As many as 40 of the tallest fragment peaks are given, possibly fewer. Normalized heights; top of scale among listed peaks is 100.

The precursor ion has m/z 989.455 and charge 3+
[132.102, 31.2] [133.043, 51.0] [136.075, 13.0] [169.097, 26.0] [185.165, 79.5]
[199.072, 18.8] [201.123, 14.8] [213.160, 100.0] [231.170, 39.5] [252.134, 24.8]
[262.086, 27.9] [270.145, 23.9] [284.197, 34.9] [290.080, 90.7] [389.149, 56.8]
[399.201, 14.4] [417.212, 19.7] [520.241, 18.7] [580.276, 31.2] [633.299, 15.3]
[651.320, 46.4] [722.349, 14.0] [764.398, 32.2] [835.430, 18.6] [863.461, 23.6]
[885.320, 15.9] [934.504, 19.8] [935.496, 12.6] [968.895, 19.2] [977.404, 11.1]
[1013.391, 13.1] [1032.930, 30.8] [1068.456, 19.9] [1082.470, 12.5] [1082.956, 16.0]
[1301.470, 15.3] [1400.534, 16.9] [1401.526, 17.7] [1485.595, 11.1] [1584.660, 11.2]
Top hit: VLAPATFYAIC[Carbamidomethyl]QQDSC[Carbamidomethyl]HQEQVC[Carbamidomethyl]EVI (90%)
Modified residues: carbamidomethylation on C11, carbamidomethylation on C16 and carbamidomethylation on C22 | Chemical formula: C127H196N34O42S3 | Cleavages seen: 7 of 24 | Protein match: von Willebrand factor (VWF, P04275) | Residues: 2153-2177 | Organism: Homo sapiens | Precursor neutral mass: 2965.343 Da | Order taken from the database: V1-L2, P4-Y8, I10-V21, C22-E23
Fragment matches: 132.102 y1, 133.043 imm. C(cam), 136.075 imm. Y, 185.165 a2, 213.160 b2, 231.170 y2, 252.134 internal-PAT-H2O, 270.145 internal-PAT, 284.197 b3, 389.149 internal-VC[Carbamidomethyl]E, 417.212 internal-PATF, 520.241 y4, 580.276 internal-PATFY, 863.461 b8, 934.504 b9, 1485.595 y12-H2O

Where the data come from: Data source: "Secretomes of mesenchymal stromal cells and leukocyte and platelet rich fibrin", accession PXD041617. Taxon: Homo sapiens. Experimental condition: material: L-PRF conditioned medium; extract: conditioned medium, 3 kDa ultrafiltration. Digestion was done with trypsin. The peptide ions were fragmented by HCD; the mass spectrometer was LTQ Orbitrap Elite.